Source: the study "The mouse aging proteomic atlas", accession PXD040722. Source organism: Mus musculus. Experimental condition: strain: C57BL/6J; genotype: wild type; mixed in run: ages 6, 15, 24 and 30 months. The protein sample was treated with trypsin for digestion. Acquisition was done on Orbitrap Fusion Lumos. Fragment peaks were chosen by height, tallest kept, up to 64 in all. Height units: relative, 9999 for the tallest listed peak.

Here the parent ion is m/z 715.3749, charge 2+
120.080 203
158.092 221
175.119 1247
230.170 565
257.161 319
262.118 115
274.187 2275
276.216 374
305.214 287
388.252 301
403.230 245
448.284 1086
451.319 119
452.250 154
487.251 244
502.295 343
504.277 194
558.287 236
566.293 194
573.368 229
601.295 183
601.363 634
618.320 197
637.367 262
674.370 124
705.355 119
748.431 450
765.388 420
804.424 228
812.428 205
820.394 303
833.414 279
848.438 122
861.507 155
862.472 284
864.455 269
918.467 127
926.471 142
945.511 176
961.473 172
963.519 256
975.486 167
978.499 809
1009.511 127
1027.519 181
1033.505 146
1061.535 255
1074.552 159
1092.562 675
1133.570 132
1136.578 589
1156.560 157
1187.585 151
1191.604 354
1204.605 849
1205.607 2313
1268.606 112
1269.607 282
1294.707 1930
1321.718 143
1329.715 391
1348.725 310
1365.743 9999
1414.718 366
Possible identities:
1) (+304.21)-M(+15.99)NVFNTEVR (very high)
Modified residues: a TMTpro tag on the N-terminus and oxidation on M1
Formula: C55[13C]7H101N15[15N]2O19S
Calculated monoisotopic mass: 1428.7356 Da
Precursor mass error: -0.2 ppm
Matched intensity: 33%
Cleavages seen: 8 of 8
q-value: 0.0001
From protein: Sarcoplasmic/endoplasmic reticulum calcium ATPase 1 (Atp2a1, Q8R429)
Taxon: Mus musculus
Measured neutral mass: 1428.735 Da
Order not fixed by the main ion series: none
Assigned peaks: 120.08 -> imm F | 158.09 -> y1-NH3 | 175.12 -> y1 | 257.16 -> y2-NH3 | 274.19 -> y2 | 305.21 -> whole tag | 403.23 -> y3 | 452.25 -> b1 | 487.25 -> y4-NH3 | 502.30 -> b2-CH4SO | 504.28 -> y4 | 566.29 -> b2 | 601.30 -> y5-NH3 | 601.36 -> b3-CH4SO | 618.32 -> y5 | 637.37 -> a3 | 748.43 -> b4-CH4SO | 765.39 -> y6 | 812.43 -> b4 | 862.47 -> b5-CH4SO | 864.46 -> y7 | 926.47 -> b5 | 961.47 -> y8-NH3 | 963.52 -> b6-CH4SO | 978.50 -> y8 | 1009.51 -> b6-H2O | 1027.52 -> b6 | 1092.56 -> b7-CH4SO | 1156.56 -> b7